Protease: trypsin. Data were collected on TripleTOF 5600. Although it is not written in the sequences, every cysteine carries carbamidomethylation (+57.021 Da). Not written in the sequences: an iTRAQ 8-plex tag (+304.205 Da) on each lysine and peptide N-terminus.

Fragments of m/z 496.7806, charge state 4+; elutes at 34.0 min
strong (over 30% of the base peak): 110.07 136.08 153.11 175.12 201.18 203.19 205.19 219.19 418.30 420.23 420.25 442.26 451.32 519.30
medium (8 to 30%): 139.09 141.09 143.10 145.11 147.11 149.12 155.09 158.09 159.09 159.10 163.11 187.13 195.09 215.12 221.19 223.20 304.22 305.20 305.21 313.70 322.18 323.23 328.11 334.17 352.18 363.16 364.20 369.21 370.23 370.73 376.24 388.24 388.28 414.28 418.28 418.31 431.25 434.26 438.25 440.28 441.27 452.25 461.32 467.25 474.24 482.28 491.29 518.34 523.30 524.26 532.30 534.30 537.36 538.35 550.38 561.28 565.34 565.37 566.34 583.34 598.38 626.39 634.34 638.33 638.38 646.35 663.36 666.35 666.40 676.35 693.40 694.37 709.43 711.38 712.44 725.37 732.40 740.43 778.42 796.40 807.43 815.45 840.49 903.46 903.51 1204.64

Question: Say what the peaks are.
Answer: 110.07 immonium H | 136.08 immonium Y | 158.09 y1-NH3 | 175.12 y1 | 305.21 cleaved tag | 313.70 b3²⁺ | 352.18 y3-NH3 | 369.21 y3 | 370.73 b4²⁺ | 414.28 a1 | 452.25 b5²⁺ | 482.28 y4 | 532.30 y10-H2O²⁺ | 583.34 y5 | 626.39 b3 | 694.37 y6-NH3 | 711.38 y6 | 712.44 a4 | 740.43 b4 | 807.43 y7-NH3 | 903.51 b5

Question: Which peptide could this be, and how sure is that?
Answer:
1. HIANYISGIQTIGHR, probability 95%

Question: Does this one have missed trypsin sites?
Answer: The peptide contains none.

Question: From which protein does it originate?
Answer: Splicing factor 3B subunit 3 (SF3B3, M3WBJ5), residues 985 to 999.